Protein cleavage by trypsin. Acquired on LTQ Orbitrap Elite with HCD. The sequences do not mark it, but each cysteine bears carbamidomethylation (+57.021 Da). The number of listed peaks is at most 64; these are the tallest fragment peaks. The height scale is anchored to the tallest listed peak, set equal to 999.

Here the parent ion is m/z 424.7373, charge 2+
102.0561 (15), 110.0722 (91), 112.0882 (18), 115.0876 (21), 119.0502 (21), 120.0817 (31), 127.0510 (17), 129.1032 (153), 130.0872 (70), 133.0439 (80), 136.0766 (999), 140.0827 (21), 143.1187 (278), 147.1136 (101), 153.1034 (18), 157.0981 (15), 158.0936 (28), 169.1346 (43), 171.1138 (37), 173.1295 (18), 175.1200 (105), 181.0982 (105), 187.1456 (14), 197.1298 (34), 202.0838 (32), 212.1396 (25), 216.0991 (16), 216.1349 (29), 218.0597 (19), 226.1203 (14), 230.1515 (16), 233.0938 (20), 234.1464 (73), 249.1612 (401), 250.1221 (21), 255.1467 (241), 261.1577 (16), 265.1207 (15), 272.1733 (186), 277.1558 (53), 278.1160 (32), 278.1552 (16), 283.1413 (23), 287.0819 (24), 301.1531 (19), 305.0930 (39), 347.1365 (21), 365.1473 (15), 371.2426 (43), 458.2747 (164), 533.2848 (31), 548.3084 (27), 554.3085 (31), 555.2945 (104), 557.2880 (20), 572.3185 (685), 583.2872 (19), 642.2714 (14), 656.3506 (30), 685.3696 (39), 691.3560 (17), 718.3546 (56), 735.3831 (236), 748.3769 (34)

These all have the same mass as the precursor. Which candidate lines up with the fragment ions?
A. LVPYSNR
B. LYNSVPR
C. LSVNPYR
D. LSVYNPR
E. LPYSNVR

LYNSVPR (B).

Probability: 0.99
Identified fragments: R-NH3 immonium (112.0882), Y immonium (136.0766), y1-NH3+ (158.0936), internal VP-CO (169.1346), y1+ (175.1200), internal VP (197.1298), internal NS (202.0838), a2+ (249.1612), internal YN-CO (250.1221), y2-NH3+ (255.1467), y2+ (272.1733), b2+ (277.1558), internal YN (278.1160), internal NSV-H2O (283.1413), internal NSV (301.1531), internal YNS-H2O (347.1365), internal YNS (365.1473), y3+ (371.2426), y4+ (458.2747), y5-H2O+ (554.3085), y5-NH3+ (555.2945), y5+ (572.3185), b6-H2O+ (656.3506), y6-NH3+ (718.3546), y6+ (735.3831)